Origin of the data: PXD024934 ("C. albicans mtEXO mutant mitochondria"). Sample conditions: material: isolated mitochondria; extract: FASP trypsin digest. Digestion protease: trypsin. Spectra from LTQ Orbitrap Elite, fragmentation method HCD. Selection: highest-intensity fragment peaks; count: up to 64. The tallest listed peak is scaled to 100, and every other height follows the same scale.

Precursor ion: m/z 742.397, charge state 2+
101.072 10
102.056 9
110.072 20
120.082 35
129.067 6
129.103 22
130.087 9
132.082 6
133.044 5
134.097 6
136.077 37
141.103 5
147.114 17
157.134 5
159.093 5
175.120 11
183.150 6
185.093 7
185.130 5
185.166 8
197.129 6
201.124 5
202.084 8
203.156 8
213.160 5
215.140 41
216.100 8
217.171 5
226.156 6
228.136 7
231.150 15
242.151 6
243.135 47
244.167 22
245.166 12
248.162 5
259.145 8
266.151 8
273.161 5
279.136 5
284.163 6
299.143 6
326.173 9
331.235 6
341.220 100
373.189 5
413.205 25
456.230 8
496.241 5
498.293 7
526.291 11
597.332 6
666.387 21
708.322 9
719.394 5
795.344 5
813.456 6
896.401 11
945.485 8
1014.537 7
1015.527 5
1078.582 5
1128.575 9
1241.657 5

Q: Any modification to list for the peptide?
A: No.

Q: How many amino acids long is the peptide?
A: Its length is 13 residues.

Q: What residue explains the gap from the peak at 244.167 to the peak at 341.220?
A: The match is proline (P): gap 97.053, residue mass 97.053.

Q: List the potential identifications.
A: IEINSNFPIDPPK
Conf.: very high, 99%
Alternative assignments: none

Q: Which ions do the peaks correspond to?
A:
y1 147.114
y2 244.167
y3 341.220
y6 666.387
y7 813.456
y9 1014.537
y10 1128.575
y11 1241.657
b2 243.135
y1-H2O 129.103
y1-NH3 130.087
y2-H2O 226.156
a2 215.140
int(NS) 202.084
int(IN) 228.136
int(PID) 326.173
imm E 102.056
imm F 120.082

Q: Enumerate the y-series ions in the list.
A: y1, y2, y3, y6, y7, y9, y10 and y11.

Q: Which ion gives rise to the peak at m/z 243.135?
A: m/z 243.135 represents b2, namely the first 2 residues (IE), charge 1+.